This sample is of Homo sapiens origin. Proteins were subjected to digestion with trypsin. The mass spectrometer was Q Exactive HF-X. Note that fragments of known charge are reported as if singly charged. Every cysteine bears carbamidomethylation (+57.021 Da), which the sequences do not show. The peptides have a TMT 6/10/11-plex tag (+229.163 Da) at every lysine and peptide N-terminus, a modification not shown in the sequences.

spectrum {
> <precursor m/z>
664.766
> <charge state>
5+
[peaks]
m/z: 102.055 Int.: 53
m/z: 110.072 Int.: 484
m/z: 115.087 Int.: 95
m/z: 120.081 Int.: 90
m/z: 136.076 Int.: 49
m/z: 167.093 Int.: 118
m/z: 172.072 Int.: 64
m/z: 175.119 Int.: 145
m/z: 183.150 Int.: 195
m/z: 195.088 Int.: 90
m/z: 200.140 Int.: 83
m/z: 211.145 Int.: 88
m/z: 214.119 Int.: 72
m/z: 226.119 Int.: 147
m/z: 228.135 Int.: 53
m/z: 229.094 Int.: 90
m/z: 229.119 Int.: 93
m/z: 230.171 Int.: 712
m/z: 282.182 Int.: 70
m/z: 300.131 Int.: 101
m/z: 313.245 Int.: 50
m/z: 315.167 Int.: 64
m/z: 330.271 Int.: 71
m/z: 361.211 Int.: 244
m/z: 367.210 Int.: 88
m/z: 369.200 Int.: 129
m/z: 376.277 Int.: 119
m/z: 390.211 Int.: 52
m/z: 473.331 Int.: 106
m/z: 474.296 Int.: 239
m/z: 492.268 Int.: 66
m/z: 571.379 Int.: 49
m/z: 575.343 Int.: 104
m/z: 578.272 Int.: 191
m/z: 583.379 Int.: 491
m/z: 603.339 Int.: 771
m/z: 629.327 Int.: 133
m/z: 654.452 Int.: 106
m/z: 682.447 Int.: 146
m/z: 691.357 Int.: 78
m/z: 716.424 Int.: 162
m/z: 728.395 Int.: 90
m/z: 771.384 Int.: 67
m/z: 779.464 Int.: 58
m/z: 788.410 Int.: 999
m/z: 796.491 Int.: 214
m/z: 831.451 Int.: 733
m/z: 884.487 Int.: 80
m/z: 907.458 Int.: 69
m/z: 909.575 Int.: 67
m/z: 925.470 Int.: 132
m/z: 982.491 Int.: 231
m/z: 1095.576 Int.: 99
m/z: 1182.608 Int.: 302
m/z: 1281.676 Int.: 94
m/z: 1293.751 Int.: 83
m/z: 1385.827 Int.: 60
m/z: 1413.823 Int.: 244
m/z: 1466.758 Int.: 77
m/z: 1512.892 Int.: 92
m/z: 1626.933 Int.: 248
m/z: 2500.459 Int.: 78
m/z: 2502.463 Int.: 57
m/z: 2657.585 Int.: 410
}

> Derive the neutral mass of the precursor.
By the relation M = (m/z − 1.00728) × 5, M is 3318.794 Da.

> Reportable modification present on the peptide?
None to report.

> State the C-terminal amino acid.
Arginine (R).

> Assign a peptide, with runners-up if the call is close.
MLEIDPQKVNINGGAVSLGHPIGMSGAR
Certainty: 0.99

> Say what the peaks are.
y1 175.119, y4 390.211, y6 578.272, y7 691.357, y8 788.410, y9 925.470, y10 982.491, y11 1095.576, y12 1182.608, y13 1281.676, y16 1466.758, b1 361.211, b2 474.296, b3 603.339, b4 716.424, b5 831.451, b8 1413.823, b9 1512.892, b10 1626.933, y8-NH3 771.384, y9-H2O 907.458, a3 575.343, a8 1385.827, internal GH-CO 167.093, internal NG 172.072, internal PI-CO 183.150, internal GH 195.088, internal NI-CO 200.140, internal PI 211.145, internal VN 214.119, internal PQ 226.119, internal NI 228.135, internal NGG 229.094, internal ID 229.119, internal NGGA 300.131, internal GAVS 315.167, internal KVN 571.379, internal PQK 583.379, internal PQKV 682.447, internal PQKVN 796.491, internal PQKVNI 909.575, imm. E 102.055, imm. H 110.072, intact tag 230.171

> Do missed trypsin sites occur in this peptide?
The peptide has 1, after K8.

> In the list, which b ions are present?
b1, b2, b3, b4, b5, b8, b9 and b10.

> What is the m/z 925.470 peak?
The annotation at m/z 925.470 is y9, which stands for the last 9 residues (HPIGMSGAR), charge 1+.

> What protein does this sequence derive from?
Acetyl-CoA acetyltransferase, mitochondrial (ACAT1, P24752), residues 366 to 393.